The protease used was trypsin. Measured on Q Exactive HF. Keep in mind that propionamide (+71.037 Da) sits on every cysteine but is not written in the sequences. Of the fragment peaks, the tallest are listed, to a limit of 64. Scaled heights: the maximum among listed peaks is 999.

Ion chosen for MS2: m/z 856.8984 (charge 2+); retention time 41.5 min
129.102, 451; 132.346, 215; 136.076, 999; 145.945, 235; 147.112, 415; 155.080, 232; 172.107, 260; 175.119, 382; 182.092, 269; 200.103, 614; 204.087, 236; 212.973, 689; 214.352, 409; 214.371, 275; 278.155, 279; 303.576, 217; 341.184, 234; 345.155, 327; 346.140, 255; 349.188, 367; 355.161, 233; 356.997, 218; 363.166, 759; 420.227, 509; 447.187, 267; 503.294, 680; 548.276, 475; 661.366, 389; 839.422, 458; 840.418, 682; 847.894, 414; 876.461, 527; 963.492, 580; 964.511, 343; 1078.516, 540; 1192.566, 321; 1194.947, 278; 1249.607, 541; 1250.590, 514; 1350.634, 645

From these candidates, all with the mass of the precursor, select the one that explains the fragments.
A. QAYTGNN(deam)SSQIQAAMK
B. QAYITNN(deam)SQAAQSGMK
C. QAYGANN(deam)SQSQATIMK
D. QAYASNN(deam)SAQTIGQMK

Candidate A: QAYTGNN(deam)SSQIQAAMK.

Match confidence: 95%
Matched peaks:
129.102	y1-18
136.076	immonium Y
147.112	y1
172.107	a2
182.092	b2-18
200.103	b2
278.155	y2
345.155	b3-18
346.140	b3-17
349.188	y3
363.166	b3
420.227	y4
447.187	b4-17
548.276	y5
661.366	y6
847.894	precursor-18^2+
876.461	y8
963.492	y9
1078.516	y10
1192.566	y11
1350.634	y13